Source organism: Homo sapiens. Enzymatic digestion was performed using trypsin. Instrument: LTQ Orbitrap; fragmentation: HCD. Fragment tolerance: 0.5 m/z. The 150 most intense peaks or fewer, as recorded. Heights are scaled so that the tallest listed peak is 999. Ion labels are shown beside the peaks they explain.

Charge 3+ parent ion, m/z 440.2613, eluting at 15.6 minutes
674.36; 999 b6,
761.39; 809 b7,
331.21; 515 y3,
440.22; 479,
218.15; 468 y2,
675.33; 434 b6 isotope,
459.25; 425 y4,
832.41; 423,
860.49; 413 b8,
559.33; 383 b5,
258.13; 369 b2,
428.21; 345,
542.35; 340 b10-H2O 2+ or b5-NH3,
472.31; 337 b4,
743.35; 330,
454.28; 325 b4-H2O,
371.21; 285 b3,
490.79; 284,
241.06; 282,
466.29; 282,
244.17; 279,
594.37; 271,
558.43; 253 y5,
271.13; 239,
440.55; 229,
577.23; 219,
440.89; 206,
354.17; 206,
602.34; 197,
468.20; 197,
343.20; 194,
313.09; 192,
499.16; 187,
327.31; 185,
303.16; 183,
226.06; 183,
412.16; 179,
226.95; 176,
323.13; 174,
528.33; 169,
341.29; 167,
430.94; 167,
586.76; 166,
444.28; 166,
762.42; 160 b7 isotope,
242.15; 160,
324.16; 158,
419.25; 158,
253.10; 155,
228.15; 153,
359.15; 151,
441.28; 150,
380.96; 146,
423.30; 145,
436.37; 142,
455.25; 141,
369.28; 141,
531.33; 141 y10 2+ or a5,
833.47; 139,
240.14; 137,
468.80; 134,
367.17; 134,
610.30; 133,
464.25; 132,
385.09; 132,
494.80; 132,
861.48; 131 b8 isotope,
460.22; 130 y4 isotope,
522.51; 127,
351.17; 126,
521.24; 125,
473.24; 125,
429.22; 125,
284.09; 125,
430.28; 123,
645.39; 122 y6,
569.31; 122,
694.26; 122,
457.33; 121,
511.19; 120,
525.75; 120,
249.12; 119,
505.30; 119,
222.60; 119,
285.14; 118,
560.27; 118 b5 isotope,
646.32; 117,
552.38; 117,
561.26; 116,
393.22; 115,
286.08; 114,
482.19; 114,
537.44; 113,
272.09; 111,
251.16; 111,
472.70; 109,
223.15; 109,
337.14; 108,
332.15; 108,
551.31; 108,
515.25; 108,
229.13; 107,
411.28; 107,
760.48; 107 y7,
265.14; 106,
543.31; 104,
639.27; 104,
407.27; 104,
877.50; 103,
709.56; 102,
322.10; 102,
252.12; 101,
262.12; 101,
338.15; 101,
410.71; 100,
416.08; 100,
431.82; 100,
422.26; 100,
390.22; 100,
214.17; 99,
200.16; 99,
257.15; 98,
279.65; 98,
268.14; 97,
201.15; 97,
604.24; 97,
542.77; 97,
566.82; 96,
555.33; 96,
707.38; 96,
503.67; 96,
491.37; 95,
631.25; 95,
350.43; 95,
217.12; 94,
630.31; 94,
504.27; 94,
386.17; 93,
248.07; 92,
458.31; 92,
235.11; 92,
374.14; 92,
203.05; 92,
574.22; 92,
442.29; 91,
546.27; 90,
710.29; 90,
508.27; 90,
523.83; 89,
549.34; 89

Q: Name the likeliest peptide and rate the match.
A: TRLTSDSVKLAK 99%

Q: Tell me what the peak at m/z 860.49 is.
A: m/z: 860.49 | Ion: b8 | Description: the first 8 residues (TRLTSDSV), charge 1+

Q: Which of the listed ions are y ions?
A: y2, y3, y4, y5, y6 and y7.

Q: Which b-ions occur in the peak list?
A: b2, b3, b4, b5, b6, b7 and b8.